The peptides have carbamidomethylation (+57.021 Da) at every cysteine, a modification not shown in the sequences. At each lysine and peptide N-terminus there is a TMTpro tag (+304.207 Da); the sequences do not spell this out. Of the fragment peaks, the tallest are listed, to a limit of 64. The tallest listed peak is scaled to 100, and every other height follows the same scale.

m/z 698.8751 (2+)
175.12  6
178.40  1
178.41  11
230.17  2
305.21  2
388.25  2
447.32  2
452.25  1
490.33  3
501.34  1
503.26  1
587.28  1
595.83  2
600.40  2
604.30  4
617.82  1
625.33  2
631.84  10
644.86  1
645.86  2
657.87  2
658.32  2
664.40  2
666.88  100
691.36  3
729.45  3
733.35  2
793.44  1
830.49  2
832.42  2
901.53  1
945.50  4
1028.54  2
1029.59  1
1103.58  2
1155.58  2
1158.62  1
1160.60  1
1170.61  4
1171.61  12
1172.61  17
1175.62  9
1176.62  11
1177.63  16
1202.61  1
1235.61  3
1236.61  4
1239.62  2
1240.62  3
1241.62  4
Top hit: M(+15.99)LVETAQER, probability 90%
Modifications: oxidation on M1
Elemental formula: C52[13C]7H102N14[15N]2O20S
Calculated mass: 1395.7353 Da
Residues the ladder does not order: A6-E8
Peak assignments:
175.12  6 = y1
178.40  1 = n/a
178.41  11 = n/a
230.17  2 = n/a
305.21  2 = intact tag
388.25  2 = n/a
447.32  2 = n/a
452.25  1 = b1
490.33  3 = n/a
501.34  1 = b2-CH4SO
503.26  1 = y4
587.28  1 = y5-NH3
595.83  2 = n/a
600.40  2 = b3-CH4SO
604.30  4 = y5
617.82  1 = n/a
625.33  2 = n/a
631.84  10 = n/a
644.86  1 = n/a
645.86  2 = n/a
657.87  2 = n/a
658.32  2 = n/a
664.40  2 = b3
666.88  100 = precursor-CH4SO++
691.36  3 = n/a
729.45  3 = b4-CH4SO
733.35  2 = y6
793.44  1 = b4
830.49  2 = b5-CH4SO
832.42  2 = y7
901.53  1 = b6-CH4SO
945.50  4 = y8
1028.54  2 = n/a
1029.59  1 = b7-CH4SO
1103.58  2 = n/a
1155.58  2 = n/a
1158.62  1 = n/a
1160.60  1 = n/a
1170.61  4 = n/a
1171.61  12 = n/a
1172.61  17 = n/a
1175.62  9 = n/a
1176.62  11 = n/a
1177.63  16 = n/a
1202.61  1 = n/a
1235.61  3 = n/a
1236.61  4 = n/a
1239.62  2 = n/a
1240.62  3 = n/a
1241.62  4 = n/a

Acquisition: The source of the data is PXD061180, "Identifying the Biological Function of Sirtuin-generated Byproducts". Species sampled: Homo sapiens. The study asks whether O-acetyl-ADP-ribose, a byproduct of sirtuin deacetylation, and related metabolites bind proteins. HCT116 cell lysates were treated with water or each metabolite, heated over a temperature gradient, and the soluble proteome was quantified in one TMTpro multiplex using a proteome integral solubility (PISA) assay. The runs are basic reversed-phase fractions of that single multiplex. The enzyme used for digestion was trypsin. Mass spectrometer: Orbitrap Fusion Lumos. Fragmentation method: HCD.